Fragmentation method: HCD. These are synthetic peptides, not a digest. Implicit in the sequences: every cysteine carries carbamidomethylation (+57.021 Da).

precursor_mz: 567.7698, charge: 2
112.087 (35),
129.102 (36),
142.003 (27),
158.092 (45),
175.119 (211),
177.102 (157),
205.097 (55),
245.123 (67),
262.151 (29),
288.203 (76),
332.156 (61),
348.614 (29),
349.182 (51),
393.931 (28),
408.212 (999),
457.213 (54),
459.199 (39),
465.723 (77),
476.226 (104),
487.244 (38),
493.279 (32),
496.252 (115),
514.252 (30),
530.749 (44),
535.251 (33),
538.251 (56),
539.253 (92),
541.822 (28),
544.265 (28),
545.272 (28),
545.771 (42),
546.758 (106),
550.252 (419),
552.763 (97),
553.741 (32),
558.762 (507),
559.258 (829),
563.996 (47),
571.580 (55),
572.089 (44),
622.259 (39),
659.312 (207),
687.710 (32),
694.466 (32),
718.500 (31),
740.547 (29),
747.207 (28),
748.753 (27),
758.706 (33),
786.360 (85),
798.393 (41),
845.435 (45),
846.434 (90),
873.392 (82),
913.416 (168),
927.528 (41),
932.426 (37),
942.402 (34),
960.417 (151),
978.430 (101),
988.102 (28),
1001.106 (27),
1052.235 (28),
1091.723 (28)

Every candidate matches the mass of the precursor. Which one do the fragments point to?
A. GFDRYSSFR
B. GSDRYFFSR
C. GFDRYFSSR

Answer: C
Totals of matched b and y ions: 9 for A, 5 for B and 13 for C.

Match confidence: firm
Labelled peaks: 175.119 is y1 +R; 262.151 is y2 +S; 349.182 is y3 +S; 496.252 is y4 +F; 659.312 is y5 +Y; 408.212 is y6(2+) +R; 465.723 is y7(2+) +D; 539.253 is y8(2+) +F; 205.097 is b2 +GF; 476.226 is b4 +DR; 786.360 is b6 +YF; 873.392 is b7 +S; 960.417 is b8 +S; 158.092 is y1-NH3; 245.123 is y2-NH3; 332.156 is y3-NH3; 798.393 is y6-NH3; 913.416 is y7-NH3; 457.213 is y7-NH3(2+); 530.749 is y8-NH3(2+); 459.199 is b4-NH3; 622.259 is b5-NH3; 942.402 is b8-H2O; 177.102 is a2; 932.426 is a8; 558.762 is parent-H2O(2+); 559.258 is parent-NH3(2+); 112.087 is immonium R-NH3